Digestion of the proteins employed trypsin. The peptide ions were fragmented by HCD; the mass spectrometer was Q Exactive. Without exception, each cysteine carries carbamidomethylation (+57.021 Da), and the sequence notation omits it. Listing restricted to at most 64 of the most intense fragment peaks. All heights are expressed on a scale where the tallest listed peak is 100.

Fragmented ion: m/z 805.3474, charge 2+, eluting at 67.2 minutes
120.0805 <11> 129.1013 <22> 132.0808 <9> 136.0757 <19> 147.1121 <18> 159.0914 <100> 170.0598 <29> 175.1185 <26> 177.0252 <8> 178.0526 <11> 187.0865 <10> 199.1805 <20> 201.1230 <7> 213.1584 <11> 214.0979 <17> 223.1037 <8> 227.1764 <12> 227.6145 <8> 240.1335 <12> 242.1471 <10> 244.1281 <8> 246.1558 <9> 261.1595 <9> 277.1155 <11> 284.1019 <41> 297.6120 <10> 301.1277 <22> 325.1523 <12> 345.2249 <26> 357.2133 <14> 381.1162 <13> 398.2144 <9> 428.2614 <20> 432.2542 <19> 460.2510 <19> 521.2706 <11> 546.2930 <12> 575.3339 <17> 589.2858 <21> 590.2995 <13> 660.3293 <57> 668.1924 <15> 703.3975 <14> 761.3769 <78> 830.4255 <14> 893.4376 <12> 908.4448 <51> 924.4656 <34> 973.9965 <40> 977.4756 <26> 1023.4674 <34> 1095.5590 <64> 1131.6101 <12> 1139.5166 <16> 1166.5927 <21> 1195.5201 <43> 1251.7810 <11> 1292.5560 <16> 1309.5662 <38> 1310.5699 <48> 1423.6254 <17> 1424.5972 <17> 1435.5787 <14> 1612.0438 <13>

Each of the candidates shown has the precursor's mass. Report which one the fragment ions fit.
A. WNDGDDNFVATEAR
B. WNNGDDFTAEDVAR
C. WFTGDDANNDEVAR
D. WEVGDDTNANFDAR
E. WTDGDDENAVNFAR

B, namely WNNGDDFTAEDVAR.

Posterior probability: 99%
Annotated peaks: 120.08 Imm-F | 159.09 Imm-W | 175.12 y(1) | 246.16 y(2) | 284.10 b(2)-NH3 | 301.13 b(2) | 345.22 y(3) | 460.25 y(4) | 589.29 y(5) | 660.33 y(6) | 761.38 y(7) | 908.44 y(8) | 1023.47 y(9) | 1195.52 y(11) | 1309.57 y(12) | 1310.57 y(12) iso1 | 1435.58 b(13)